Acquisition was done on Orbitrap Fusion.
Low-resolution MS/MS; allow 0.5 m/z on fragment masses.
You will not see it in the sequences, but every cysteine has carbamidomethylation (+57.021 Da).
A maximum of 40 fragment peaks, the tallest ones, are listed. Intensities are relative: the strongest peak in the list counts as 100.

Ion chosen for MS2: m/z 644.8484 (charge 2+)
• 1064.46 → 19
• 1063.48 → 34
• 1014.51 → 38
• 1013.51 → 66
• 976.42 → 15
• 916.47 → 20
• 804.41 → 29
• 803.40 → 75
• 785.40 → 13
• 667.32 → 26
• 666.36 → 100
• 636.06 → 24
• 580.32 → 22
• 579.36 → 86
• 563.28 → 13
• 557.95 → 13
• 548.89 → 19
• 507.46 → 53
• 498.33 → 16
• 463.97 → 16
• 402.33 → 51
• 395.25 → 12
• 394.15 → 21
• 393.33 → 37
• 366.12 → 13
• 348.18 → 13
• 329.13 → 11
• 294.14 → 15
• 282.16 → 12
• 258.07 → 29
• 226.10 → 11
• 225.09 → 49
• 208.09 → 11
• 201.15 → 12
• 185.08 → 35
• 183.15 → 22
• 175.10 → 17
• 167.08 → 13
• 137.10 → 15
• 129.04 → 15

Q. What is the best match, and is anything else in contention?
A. SSTPLHSPSPIR[Label:13C(6)15N(4)] (firm, 99%)

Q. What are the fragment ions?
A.
- y6+, 666.36
- y5+, 579.36
- y7+, 803.40
- y9+, 1013.51
- y9++, 507.46
- y7++, 402.33
- y9+ iso1, 1014.51
- y7-H2O++, 393.33
- y1+, 185.08
- y7+ iso1, 804.41
- b3-H2O+, 258.07
- y6+ iso1, 667.32
- prec-H2O++, 636.06
- y5+ iso1, 580.32
- y8+, 916.47
- y10-H2O++, 548.89
- b2+, 175.10
- y9-H2O++, 498.33
- y10++, 557.95
- y7-H2O+, 785.40
- y1-H2O+, 167.08
- y3+, 395.25

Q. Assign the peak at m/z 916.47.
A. m/z 916.47 is assigned as y8+, that is, the last 8 residues (LHSPSPIR), charge 1+.

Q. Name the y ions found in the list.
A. y1, y3, y5, y6, y7, y8, y9 and y10.

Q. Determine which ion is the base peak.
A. The ion y6+ gives the peak at m/z 666.36; it corresponds to the last 6 residues (SPSPIR), charge 1+.

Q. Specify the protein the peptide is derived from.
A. BAG family molecular chaperone regulator 3 (BAG3, O95817), residues 283 to 294.